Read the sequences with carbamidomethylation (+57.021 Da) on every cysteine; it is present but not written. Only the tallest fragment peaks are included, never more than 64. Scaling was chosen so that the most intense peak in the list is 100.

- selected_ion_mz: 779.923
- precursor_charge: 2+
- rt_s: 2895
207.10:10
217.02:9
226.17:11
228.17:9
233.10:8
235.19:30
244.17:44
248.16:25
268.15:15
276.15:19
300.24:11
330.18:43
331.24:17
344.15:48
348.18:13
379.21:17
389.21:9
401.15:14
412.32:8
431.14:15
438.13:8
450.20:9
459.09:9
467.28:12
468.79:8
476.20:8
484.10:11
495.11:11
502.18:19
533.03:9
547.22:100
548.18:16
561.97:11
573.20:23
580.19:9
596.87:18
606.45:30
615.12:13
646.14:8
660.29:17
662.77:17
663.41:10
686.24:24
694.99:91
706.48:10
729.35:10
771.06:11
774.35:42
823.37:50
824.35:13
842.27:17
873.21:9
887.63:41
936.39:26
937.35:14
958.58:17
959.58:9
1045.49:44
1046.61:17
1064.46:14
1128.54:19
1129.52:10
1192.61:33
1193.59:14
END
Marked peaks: 244.17 = y2+ +PK | 459.09 = y4+ +QS | 573.20 = y5+ +N | 686.24 = y6+ +L | 344.15 = y6++ | 823.37 = y7+ +H | 412.32 = y7++ | 936.39 = y8+ +I | 468.79 = y8++ | 1064.46 = y9+ +Q | 533.03 = y9++ | 662.77 = y11++ +LF | 706.48 = y12++ +S | 235.19 = b2+ +FS | 348.18 = b3+ +L | 495.11 = b4+ +F | 873.21 = b7+ +QIH | 226.17 = y2-H2O+ | 217.02 = b2-H2O+ | 330.18 = b3-H2O+ | 207.10 = a2+ | 467.28 = a4+ | 771.06 = precursor-H2O++ | 824.35 = y7+ isotope | 937.35 = y8+ isotope
Proposed peptide: FSLFQIHLNQSPK
Assignment confidence: very high, 99%
Close rivals: -
Formula: C73H111N19O19 | Protein match: RNA 2',3'-cyclic phosphodiesterase (ytlP, O34570) | Neutral mass: 1557.831 Da | Order not shown by the fragments: Q10-S11, P12-K13

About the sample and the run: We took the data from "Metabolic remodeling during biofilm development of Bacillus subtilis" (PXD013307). The biological source of the sample is Bacillus subtilis subsp. subtilis NCIB 3610 = ATCC 6051 = DSM 10. Protein digestion was performed with trypsin. MS/MS fragmentation: HCD. Fragments were measured at unit resolution, so match them within 0.5 m/z.